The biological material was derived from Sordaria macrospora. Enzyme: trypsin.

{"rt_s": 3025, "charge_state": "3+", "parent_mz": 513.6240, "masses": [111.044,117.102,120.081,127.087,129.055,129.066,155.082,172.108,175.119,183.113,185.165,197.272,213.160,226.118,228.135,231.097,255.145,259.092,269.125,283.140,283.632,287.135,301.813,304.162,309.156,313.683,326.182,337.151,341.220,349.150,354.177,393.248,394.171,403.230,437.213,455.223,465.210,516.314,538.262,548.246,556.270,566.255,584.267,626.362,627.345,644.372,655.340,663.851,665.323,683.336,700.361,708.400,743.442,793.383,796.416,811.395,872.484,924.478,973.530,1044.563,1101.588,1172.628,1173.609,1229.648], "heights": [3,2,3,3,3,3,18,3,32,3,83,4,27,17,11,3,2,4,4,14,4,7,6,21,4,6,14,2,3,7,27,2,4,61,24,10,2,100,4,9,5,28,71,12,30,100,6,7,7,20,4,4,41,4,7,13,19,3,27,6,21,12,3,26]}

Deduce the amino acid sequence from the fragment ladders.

The precursor m/z of 513.6240 at charge 3+ translates to a neutral mass of 1537.850 Da.

y series, C-terminal residue first, counted from water plus a proton (19.018):
y1 175.119: +156.101 = R
y2 304.162: +129.043 = E
y3 403.230: +99.068 = V
y4 516.314: +113.084 = L/I
y5 644.372: +128.058 = Q
y6 743.442: +99.070 = V
y7 872.484: +129.042 = E
y8 973.530: +101.046 = T
y9 1044.563: +71.033 = A
y10 1101.588: +57.025 = G
y11 1172.628: +71.040 = A
y12 1229.648: +57.020 = G
From: last y ion; to: whole peptide (MH+); difference: 309.21 = a gap of unknown composition

The b ions, taken from the N-terminus, build up from a proton (1.007):
b2 213.160: +212.153 = a gap that could be L/I + V
b(n) 796.416: +583.256 = a gap of unknown composition

Across the two ladders, b 213.160 to the complement of y 1229.648: 97.06 = P

Reading, N- to C-terminus: <gap 212.153>PGAGATEVQLVER (unresolved stretches are given as masses). L is written for L/I.

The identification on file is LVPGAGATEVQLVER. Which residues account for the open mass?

212.153 = LV (calculated 212.152)
The whole peptide comes to 1537.846 Da, against 1537.850 measured.

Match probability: 99%
Fragment ions: 175.119 y1 +R; 304.162 y2 +E; 403.230 y3 +V; 516.314 y4 +L; 644.372 y5 +Q; 743.442 y6 +V; 872.484 y7 +E; 973.530 y8 +T; 1044.563 y9 +A; 1101.588 y10 +G; 1172.628 y11 +A; 1229.648 y12 +G; 663.851 y13++ +P; 213.160 b2 +LV; 796.416 b9; 287.135 y2-NH3; 626.362 y5-H2O; 627.345 y5-NH3; 313.683 y5-H2O++; 655.340 y13-NH3++; 185.165 a2; 127.087 int PG-CO; 129.066 int GA; 155.082 int PG; 226.118 int PGA; 228.135 int VQ; 231.097 int TE; 283.140 int PGAG; 341.220 int VQL; 354.177 int PGAGA; 455.223 int PGAGAT